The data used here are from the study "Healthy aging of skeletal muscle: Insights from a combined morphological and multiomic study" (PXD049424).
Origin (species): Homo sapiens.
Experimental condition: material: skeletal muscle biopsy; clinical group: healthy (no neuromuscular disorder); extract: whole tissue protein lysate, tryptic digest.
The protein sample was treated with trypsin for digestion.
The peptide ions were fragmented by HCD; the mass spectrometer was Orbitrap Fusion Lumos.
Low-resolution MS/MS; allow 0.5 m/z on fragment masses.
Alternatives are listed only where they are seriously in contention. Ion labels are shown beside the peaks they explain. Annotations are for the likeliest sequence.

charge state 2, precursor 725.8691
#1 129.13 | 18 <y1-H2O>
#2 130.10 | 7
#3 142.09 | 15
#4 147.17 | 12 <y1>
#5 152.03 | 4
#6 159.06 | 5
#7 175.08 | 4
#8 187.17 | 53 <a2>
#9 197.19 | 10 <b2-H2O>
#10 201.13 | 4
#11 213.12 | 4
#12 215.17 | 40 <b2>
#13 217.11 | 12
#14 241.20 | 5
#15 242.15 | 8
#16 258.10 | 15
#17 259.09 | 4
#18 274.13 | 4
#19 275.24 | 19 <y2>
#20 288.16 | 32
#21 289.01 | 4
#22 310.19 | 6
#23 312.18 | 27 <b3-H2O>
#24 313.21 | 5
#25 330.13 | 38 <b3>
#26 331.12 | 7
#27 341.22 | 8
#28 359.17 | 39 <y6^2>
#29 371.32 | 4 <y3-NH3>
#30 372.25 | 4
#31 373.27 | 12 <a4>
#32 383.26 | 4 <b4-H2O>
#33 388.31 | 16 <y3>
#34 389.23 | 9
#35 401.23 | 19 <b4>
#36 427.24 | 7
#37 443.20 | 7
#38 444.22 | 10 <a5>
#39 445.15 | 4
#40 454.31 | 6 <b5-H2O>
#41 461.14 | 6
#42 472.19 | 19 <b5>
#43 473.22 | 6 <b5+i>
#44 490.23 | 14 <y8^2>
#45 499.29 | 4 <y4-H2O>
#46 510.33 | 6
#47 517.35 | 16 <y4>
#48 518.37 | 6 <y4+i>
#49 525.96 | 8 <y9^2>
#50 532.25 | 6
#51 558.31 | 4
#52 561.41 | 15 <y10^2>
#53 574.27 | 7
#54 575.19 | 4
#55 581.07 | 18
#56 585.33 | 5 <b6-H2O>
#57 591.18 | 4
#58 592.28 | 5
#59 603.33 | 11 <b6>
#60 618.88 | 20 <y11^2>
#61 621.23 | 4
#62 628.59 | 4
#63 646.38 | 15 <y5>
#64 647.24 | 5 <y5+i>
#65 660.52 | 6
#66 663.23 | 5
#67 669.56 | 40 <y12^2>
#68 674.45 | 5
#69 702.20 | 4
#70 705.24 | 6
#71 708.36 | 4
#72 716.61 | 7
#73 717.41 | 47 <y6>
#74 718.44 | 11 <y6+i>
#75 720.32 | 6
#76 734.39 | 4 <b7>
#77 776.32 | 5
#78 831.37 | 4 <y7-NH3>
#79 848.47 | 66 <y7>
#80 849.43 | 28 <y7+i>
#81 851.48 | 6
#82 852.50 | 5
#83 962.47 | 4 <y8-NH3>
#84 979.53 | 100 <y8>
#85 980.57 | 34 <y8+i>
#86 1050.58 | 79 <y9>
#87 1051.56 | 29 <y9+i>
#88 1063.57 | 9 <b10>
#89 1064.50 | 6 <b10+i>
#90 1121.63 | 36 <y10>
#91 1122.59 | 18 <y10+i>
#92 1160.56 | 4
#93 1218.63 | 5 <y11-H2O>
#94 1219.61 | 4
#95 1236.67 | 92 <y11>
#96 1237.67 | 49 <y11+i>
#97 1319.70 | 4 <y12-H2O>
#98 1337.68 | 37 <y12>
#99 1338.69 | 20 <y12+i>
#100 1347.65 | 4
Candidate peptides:
1) ITDAAMMAEELKK (99%)
Modifications: none
Elemental formula: C61H107N15O21S2